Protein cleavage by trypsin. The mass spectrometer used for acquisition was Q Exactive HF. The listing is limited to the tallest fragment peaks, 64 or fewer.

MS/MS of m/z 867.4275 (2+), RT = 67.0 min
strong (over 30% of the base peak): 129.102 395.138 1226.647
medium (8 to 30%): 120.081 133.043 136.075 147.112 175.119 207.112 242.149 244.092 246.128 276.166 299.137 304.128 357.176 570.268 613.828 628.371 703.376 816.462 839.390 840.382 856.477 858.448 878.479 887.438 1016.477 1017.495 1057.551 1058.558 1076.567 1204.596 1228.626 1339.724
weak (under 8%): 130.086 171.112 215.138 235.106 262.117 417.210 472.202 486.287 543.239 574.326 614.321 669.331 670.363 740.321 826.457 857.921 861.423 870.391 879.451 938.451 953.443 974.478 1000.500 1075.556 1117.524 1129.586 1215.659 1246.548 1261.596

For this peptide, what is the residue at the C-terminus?
Arginine [R].

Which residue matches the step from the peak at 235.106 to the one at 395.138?
Gap 160.032: cysteine (C) with carbamidomethylation, residue mass 160.031.

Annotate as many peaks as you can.
1226.647: y11
395.138: b3
133.043: Imm-C(cam)
175.119: y1
1058.558: y9
120.081: Imm-F
1339.724: y12
613.828: y11(2+)
816.462: y7
703.376: y6
207.112: a2
574.326: y5
235.106: b2
1129.586: y10
670.363: y12(2+)

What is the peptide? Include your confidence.
SFC[Carbamidomethyl]LPANQLEAQSIR
How sure: probable
Other contenders: -

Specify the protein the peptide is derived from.
UBR-type domain-containing protein (A0A7M7QLY0), residues 267 to 281 (shared; other genes: 1).

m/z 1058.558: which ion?
m/z 1058.558 is y9: the last 9 residues (NQLEAQSIR), charge 1+.

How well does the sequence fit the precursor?
By calculation the m/z is 867.4356, which means an error of -9.3 ppm.